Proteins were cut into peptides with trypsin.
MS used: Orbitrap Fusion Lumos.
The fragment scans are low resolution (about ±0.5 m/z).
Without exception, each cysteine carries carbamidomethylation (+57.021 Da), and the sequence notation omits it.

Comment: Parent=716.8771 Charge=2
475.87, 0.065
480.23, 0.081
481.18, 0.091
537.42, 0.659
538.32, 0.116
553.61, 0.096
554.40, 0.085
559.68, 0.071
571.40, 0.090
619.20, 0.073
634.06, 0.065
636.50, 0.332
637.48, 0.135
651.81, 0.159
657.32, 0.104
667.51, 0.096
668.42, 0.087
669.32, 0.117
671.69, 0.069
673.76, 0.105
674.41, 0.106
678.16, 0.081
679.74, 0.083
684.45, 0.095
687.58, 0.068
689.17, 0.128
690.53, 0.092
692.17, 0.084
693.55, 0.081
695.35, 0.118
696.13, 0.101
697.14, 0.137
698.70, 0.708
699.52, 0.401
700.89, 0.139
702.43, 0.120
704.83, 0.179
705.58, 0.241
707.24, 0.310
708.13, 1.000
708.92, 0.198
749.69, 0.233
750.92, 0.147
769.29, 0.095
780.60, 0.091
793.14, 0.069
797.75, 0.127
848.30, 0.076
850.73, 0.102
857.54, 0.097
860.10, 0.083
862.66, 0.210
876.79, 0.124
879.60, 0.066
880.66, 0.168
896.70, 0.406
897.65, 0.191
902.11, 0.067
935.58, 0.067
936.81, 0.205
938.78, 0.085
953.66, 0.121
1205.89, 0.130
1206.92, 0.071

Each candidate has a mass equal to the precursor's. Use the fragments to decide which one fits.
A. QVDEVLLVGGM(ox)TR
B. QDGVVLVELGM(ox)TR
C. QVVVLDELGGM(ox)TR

It's A: QVDEVLLVGGM(ox)TR. Looking at matched b and y ions, we get 12 for A, 2 for B and 6 for C.

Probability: 0.99
Explained peaks: precursor-H2O^2+ = 708.13; y5 = 537.42; b8 = 896.70; y6 = 636.50; y7 = 749.69; y8 = 862.66; b8 isotope = 897.65; y6 isotope = 637.48; y11 = 1205.89; b7 = 797.75; b9 = 953.66; y5 isotope = 538.32; b6-NH3 = 667.51; b6 = 684.45; b7-NH3 = 780.60; b5 = 571.40; y11 isotope = 1206.92; b9-H2O = 935.58; b8-NH3 = 879.60